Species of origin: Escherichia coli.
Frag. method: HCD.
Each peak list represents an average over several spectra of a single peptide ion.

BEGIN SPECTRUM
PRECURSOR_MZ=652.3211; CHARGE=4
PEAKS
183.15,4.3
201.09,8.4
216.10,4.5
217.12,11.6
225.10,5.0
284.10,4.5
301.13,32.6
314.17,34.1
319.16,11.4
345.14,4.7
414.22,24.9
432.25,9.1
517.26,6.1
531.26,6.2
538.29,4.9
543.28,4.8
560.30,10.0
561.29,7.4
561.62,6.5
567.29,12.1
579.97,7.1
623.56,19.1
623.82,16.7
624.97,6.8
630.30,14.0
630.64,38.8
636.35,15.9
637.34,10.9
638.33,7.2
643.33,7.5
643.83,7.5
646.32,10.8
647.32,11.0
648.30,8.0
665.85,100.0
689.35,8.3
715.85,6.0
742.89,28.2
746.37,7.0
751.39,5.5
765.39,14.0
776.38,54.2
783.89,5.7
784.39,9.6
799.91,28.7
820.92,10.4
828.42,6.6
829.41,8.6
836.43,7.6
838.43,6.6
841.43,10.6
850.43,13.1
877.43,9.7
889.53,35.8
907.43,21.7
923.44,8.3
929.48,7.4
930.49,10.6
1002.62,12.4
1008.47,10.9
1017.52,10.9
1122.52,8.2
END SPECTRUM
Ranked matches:
* APRPVDEPRTPNPGNTMSEQLGDK: probable
Elemental formula: C108H176N34O39S
Theoretical neutral mass: 2605.2555 Da
Source protein: ATP-dependent zinc metalloprotease FtsH (ftsH, P0AAI3)
Assignments: 319.16 -> y3, 432.25 -> y4, 560.30 -> y5, 689.35 -> y6, 776.38 -> y7, 907.43 -> y8, 1008.47 -> y9, 1122.52 -> y10, 636.35 -> b6, 765.39 -> b7, 665.85 -> b12 2+, 742.89 -> b14 2+, 799.91 -> b15 2+, 850.43 -> b16 2+, 567.29 -> b16 3+, 543.28 -> y5-NH3, 841.43 -> b16-H2O 2+, 216.10 -> int(NT), 345.14 -> int(SEQ)